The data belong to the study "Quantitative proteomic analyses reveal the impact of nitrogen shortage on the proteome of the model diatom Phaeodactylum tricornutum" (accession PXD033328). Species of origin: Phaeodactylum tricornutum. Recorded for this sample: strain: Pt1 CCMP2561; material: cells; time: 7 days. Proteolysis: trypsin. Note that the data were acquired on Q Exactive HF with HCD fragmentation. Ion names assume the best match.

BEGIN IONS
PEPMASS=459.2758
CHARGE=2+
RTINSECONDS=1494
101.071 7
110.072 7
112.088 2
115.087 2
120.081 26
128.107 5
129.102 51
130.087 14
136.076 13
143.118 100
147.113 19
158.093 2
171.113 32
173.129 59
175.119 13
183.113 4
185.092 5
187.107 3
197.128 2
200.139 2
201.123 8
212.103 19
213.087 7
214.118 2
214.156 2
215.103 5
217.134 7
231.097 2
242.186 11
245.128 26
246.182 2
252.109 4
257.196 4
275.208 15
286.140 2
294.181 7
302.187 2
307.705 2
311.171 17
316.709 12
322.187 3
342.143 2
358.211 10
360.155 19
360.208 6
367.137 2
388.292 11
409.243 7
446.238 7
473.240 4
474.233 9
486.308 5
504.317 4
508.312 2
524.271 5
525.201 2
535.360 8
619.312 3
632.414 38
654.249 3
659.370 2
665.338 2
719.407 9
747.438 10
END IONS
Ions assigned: F immonium (120.081), y1-H2O (129.102), y1-NH3 (130.087), a2 (143.118), y1 (147.113), b2 (171.113), internal DP-CO (185.092), internal VD-CO (187.107), internal DP (213.087), internal VD (215.103), internal PF-CO (217.134), internal LK (242.186), internal PF (245.128), y2-H2O (257.196), y2 (275.208), b3 (286.140), y5++ (316.709), internal PFL (358.211), internal DPF (360.155), y3 (388.292), internal DPFL (473.240), internal PFLK (486.308), y4 (535.360), y5 (632.414), y6 (747.438)
First choice: AVDPFLKK
Conf.: very high, 99%
Modified residues: none
Formula: C44H72N10O11
Monoisotopic mass: 916.5382 Da
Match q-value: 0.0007
Neutral mass: 916.537 Da